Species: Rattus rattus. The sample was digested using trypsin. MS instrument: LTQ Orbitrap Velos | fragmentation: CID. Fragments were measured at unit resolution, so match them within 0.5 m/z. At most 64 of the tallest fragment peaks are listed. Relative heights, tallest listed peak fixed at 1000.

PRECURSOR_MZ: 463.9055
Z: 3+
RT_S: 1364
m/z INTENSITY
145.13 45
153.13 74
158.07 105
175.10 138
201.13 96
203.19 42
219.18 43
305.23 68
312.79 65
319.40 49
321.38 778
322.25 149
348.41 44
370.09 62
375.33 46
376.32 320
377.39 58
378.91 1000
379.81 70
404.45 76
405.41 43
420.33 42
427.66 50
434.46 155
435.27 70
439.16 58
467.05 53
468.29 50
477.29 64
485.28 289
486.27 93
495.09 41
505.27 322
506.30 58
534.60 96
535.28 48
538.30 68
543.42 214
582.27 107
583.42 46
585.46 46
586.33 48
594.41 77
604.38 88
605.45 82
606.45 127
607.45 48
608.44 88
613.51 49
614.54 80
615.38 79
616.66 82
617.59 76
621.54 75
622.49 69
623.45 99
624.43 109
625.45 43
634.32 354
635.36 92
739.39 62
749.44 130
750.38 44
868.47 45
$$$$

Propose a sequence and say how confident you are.
#1 (itraq8)-AEEDRYFR (confidence 0.99)

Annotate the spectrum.
y(5)++ = 378.91 | y(4)++ = 321.38 | b(3)+ = 634.32 | b(2)+ = 505.27 | b(1)+ = 376.32 | y(3)+ = 485.28 | y(6)-H2O++ = 434.46 | y(2)+ = 322.25 | y(1)+ = 175.10 | b(4)+ = 749.44 | a(3)+ = 606.45 | y(1)-NH3+ = 158.07 | b(6)++ = 534.60 | y(3)+ isotope = 486.27 | b(3)+ isotope = 635.36 | b(7)++ = 608.44 | y(2)-NH3+ = 305.23 | a(2)+ = 477.29 | y(5)-NH3+ = 739.39 | b(1)+ isotope = 377.39 | b(2)+ isotope = 506.30 | b(4)++ = 375.33 | y(6)-NH3+ = 868.47 | b(4)+ isotope = 750.38

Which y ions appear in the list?
y1, y2, y3, y4 and y5.

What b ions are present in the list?
b1, b2, b3, b4, b6 and b7.